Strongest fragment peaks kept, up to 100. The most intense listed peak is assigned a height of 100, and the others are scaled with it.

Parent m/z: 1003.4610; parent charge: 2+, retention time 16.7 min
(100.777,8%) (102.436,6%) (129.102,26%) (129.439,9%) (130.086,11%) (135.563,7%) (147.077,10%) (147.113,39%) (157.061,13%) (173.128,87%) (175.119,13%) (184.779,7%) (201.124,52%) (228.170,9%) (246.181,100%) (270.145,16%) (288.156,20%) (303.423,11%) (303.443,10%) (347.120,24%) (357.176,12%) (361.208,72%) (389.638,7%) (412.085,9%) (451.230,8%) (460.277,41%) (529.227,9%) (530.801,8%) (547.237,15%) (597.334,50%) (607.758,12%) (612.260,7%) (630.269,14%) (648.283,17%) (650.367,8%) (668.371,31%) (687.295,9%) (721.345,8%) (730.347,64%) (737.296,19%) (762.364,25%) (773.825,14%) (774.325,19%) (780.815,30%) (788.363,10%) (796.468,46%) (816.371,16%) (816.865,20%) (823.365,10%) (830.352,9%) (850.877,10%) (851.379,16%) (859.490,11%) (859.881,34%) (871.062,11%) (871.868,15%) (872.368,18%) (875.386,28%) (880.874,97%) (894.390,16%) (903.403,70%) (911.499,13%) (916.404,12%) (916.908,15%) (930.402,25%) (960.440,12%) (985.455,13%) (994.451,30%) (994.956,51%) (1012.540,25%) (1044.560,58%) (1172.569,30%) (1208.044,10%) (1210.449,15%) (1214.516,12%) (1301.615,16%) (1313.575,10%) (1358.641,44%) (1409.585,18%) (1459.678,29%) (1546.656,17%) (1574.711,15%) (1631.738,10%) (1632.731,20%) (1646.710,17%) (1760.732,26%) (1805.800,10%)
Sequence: SLSSGDTGEC(cam)TDKAHVDVK
Match probability: 99%
Runners-up: none
Mods: carbamidomethylation on C10
Molecular formula: C80H132N24O34S
Mass error: +0.8 ppm
Intensity explained: 76%
Bonds covered: 17 of 18
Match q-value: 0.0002
Measured neutral mass: 2004.907 Da
What each peak is:
y2: 246.181
b17++: 880.874
a2: 173.128
y3: 361.208
y17++: 903.403
y13++: 730.347
b2: 201.124
prec-NH3++: 994.956
y5: 597.334
y7: 796.468
y12: 1358.641
y4: 460.277
y1: 147.113
y16++: 859.881
y6: 668.371
prec-H2O++: 994.451
y10: 1172.569
y13: 1459.678
y1-H2O: 129.102
b17: 1760.732
y9: 1012.540
b18++: 930.402
int SSGD: 347.120
b3: 288.156
b15++ iso1: 774.325
b17-NH3++: 872.368
b14: 1409.585
b7: 648.283
b15: 1546.656
y11: 1301.615
y16-NH3++: 851.379
y17-H2O++: 894.390
y15++: 816.371
b3-H2O: 270.145
b12: 1210.449
b17-H2O++: 871.868
y14: 1574.711
b6: 547.237
b7-H2O: 630.269
b15++: 773.825
y8: 911.499
b4-H2O: 357.176
y1-NH3: 130.086
y17: 1805.800
y16-H2O++: 850.877
y15: 1631.738
b16++: 823.365
b6-H2O: 529.227
y2-H2O: 228.170
b8-H2O: 687.295
y6-H2O: 650.367
int HVDV: 451.230
y13-H2O++: 721.345

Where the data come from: Protein cleavage by trypsin. MS/MS acquired on Q Exactive HF-X.